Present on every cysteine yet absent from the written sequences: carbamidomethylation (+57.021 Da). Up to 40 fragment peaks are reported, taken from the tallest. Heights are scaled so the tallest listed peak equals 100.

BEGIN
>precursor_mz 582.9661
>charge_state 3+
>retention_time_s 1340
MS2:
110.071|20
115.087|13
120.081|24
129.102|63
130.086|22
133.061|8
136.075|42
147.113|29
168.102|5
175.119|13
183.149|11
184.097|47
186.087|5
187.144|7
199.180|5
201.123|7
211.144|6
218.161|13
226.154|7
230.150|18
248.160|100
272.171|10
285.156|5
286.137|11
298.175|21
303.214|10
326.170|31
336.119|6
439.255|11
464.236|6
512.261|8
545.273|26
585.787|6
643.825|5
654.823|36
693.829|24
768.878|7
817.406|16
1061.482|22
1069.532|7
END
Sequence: IPK(+100.02)PSRDELFTDTK [secure, 99%]
Mods: succinylation on K3
Precursor mass error: -4.1 ppm
Bonds covered: 7 of 13
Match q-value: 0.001
Protein: Carnitine O-palmitoyltransferase 2, mitochondrial (Cpt2, P52825)
Residues: 226-239
Peaks accounted for: 147.113 [y1+]; 248.160 [y2+]; 464.236 [y4+]; 654.823 [y11++]; 768.878 [y12++]; 817.406 [y13++]; 545.273 [y13+++]; 211.144 [b2+]; 439.255 [b3+]; 512.261 [b8++]; 129.102 [y1-H2O+]; 130.086 [y1-NH3+]; 230.150 [y2-H2O+]; 183.149 [a2+]; 120.081 [imm F]

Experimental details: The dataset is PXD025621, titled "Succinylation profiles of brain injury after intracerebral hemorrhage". Source organism: Mus musculus. Brain tissue lysed in urea buffer with nicotinamide and trichostatin A, trypsin-digested, succinyllysine peptides enriched with antibody beads, C18 ZipTip desalting; EASY-nLC 1200 reverse-phase gradient, Q Exactive HF(-X) data-dependent HCD, label-free quantification. Digestion: trypsin. MS2 spectra: HCD, acquired on Q Exactive HF.